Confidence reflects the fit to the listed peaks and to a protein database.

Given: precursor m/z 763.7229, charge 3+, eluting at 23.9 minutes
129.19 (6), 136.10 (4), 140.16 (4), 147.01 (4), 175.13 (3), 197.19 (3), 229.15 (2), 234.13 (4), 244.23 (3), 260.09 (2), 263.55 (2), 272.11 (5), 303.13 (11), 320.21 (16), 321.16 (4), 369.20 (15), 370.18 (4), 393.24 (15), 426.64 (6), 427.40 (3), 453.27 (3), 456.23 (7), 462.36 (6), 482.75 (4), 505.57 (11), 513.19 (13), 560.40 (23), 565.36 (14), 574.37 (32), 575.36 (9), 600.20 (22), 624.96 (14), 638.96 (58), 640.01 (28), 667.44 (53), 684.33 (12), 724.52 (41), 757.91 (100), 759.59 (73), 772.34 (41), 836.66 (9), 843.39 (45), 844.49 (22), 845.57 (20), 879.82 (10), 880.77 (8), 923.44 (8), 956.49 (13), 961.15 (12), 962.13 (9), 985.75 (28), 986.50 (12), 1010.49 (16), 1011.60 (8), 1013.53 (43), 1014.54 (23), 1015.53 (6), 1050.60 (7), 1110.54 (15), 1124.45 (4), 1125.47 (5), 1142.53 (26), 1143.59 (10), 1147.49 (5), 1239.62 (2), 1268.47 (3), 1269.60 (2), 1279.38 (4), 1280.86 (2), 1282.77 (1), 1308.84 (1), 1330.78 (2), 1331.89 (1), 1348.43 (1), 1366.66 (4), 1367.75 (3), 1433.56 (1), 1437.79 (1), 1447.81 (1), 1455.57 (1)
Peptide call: YRPLHNAASHEGLAATSGSPPR
Match probability: 99%
PTMs: none; Chemical formula: C98H153N33O31; Monoisotopic mass: 2288.1410 Da; Error: +2.6 ppm; Bond coverage: 15 of 21; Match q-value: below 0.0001; From protein: Sterile alpha motif domain-containing protein 14 (Samd14, Q8K070); Position in protein: 122-143; Measured neutral mass: 2288.147 Da; Stretches of unproven order: Y1-R2, L4-A8, A15-T16
Matched peaks: 175.13 (y1), 272.11 (y2), 369.20 (y3), 456.23 (y4), 513.19 (y5), 600.20 (y6), 772.34 (y8), 843.39 (y9), 956.49 (y10), 1013.53 (y11), 1142.53 (y12), 1366.66 (y14), 624.96 (y19+++), 985.75 (y20++), 320.21 (b2), 923.44 (b8), 462.36 (b8++), 1010.49 (b9), 1147.49 (b10), 574.37 (b10++), 638.96 (b11++), 759.59 (b14++), 961.15 (b19++), 1124.45 (y12-H2O), 1125.47 (y12-NH3), 303.13 (b2-NH3), 836.66 (b16-H2O++), 667.44 (b12++ or b5), 684.33 (y7-NH3 or y14++), 757.91 (parent-H2O+++), 370.18 (y3 13C), 844.49 (y9 13C), 1011.60 (b9 13C), 1014.54 (y11 13C), 1143.59 (y12 13C), 1367.75 (y14 13C)

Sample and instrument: The biological material was derived from Mus musculus. Sample details: strain: Swiss; material: brain synaptic membrane fraction; time: postnatal day 15. Peptides were produced with trypsin as the protease. Fragmentation: HCD; instrument: Orbitrap Fusion. MS2 resolution: low (0.5 m/z tolerance).